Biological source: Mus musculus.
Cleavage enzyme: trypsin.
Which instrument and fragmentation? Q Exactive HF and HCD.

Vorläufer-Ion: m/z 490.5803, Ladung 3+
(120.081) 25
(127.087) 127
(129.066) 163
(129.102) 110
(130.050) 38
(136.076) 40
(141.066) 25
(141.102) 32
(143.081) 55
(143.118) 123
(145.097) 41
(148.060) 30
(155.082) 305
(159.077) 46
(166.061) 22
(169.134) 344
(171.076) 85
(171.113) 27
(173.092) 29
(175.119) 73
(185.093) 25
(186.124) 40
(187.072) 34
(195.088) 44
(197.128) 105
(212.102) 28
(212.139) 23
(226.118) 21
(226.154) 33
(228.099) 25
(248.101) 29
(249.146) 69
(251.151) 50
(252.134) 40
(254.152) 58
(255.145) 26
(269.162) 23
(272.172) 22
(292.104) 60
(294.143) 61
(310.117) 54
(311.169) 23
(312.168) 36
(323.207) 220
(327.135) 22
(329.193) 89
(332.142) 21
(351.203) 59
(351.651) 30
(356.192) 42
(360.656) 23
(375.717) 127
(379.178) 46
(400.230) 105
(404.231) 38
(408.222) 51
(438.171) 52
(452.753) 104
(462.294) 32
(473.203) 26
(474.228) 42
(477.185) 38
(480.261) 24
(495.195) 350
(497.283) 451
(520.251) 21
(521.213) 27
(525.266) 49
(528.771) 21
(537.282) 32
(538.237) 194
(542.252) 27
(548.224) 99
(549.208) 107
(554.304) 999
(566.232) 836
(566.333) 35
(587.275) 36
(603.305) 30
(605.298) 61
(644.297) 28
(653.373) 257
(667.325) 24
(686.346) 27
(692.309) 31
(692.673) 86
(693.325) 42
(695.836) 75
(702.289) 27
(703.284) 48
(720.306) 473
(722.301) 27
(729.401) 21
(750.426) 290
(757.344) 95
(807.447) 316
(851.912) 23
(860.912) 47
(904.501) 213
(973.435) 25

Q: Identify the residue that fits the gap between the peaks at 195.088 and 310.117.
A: gap=115.029; residue=aspartate (D); residue mass=115.027

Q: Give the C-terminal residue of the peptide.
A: R, arginine.

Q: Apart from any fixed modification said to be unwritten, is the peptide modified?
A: No.

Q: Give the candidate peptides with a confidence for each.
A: HGDQGAPGPVGPAGPR
Assignment confidence: 0.99

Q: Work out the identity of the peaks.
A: 127.087 [int(PG-CO)], 129.066 [int(GA)], 155.082 [int(PG)], 169.134 [int(PV-CO)], 175.119 [y1], 195.088 [b2], 197.128 [int(PV)], 226.118 [int(GAP)], 248.101 [b5++], 249.146 [y5++], 252.134 [int(PGP)], 254.152 [int(GPV)], 255.145 [y2-NH3], 272.172 [y2], 292.104 [b3-H2O], 310.117 [b3], 311.169 [int(GPVG)], 312.168 [y3-NH3], 329.193 [y3], 332.142 [b7++], 351.203 [int(PGPV)], 351.651 [b8-H2O++], 360.656 [b8++], 375.717 [y8++], 400.230 [y4], 404.231 [y9++], 408.222 [int(PGPVG)], 438.171 [b4], 452.753 [y10++], 477.185 [b5-H2O], 480.261 [y5-NH3], 495.195 [b5], 497.283 [y5], 537.282 [y6-NH3], 538.237 [a6], 548.224 [b6-H2O], 549.208 [b6-NH3], 554.304 [y6], 566.232 [b6], 653.373 [y7], 692.309 [a8], 702.289 [b8-H2O], 703.284 [b8-NH3], 720.306 [b8], 750.426 [y8], 807.447 [y9], 904.501 [y10]

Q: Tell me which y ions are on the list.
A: y1, y2, y3, y4, y5, y6, y7, y8, y9 and y10.

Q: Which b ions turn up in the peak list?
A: b2, b3, b4, b5, b6, b7 and b8.